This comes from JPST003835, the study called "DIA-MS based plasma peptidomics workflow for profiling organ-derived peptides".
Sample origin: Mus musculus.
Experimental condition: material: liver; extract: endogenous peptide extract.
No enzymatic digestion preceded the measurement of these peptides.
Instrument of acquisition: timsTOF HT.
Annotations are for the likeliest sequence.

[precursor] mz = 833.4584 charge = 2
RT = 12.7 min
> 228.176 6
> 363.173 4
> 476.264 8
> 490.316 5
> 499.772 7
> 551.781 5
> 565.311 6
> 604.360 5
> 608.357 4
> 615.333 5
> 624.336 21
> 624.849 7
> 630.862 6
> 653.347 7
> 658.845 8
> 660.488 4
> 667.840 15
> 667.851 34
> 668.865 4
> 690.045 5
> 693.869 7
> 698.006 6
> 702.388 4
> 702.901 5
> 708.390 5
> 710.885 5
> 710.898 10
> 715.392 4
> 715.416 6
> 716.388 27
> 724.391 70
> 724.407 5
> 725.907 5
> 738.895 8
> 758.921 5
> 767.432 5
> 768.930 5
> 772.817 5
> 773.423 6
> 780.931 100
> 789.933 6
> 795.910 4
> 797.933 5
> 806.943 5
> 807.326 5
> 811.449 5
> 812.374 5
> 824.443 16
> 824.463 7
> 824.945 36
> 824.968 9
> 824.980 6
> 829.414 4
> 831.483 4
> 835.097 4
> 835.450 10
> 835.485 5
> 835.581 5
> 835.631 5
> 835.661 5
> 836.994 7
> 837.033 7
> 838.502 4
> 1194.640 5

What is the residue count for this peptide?
Residue count: 16.

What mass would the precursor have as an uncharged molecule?
The value is 1664.902 Da, the product of (m/z − 1.00728) and 2.

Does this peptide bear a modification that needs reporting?
No, none to report.

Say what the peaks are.
- y15++, 797.933
- b4, 363.173
- b5 +I, 476.264
- b6 +K, 604.360
- b12++, 624.336
- b13++ +S, 667.851
- b14++ +L, 724.391
- b15++ +L, 780.931
- b12-H2O++, 615.333
- b13-H2O++, 658.845
- b14-H2O++, 715.392
- precursor-H2O++, 824.443
- precursor-NH3++, 824.945

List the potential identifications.
AGPHIKRGNNTTSLLS [0.99]

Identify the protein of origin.
Cytochrome b-c1 complex subunit 2, mitochondrial (Uqcrc2, Q9DB77), residues 295 to 310.

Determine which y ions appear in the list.
y15.